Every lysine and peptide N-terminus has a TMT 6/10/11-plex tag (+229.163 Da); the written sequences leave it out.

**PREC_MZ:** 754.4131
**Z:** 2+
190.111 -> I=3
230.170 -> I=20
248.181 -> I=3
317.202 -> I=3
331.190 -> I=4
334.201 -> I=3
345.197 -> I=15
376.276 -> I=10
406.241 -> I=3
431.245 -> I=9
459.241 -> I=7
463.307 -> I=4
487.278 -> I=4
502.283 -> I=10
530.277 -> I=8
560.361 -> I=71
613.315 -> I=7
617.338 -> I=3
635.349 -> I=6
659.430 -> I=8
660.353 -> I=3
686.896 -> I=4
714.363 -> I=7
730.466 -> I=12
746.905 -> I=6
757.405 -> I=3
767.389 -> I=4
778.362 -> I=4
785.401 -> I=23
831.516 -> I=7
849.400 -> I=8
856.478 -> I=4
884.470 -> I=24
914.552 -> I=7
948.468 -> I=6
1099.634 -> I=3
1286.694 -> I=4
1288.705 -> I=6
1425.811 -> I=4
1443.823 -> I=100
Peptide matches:
* DNAM(ox)TAVPSK, probability 99%
Calculated mass: 1506.8118 Da
Precursor error: -0.1 ppm
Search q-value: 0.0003
Source protein: Protein diaphanous homolog 1 (DIAPH1, A0A8C0M2C3)
Protein's organism: Canis lupus
Measured neutral mass: 1506.812 Da
Fragment annotation: 230.170: whole tag, 317.202: a_1, 345.197: b_1, 376.276: y_1, 431.245: a_2, 459.241: b_2, 463.307: y_2, 502.283: a_3, 530.277: b_3, 560.361: y_3, 613.315: b_4-CH4SO, 659.430: y_4, 714.363: b_5-CH4SO, 730.466: y_5, 778.362: b_5, 785.401: b_6-CH4SO, 831.516: y_6, 849.400: b_6, 884.470: b_7-CH4SO, 914.552: y_7-CH4SO, 948.468: b_7, 1099.634: y_9-CH4SO

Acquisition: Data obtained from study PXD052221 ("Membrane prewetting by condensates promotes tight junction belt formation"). The biological source of the sample is Canis lupus familiaris. Sample details: strain: MDCK-II. The proteins had been digested by trypsin. Run on Orbitrap Fusion Lumos.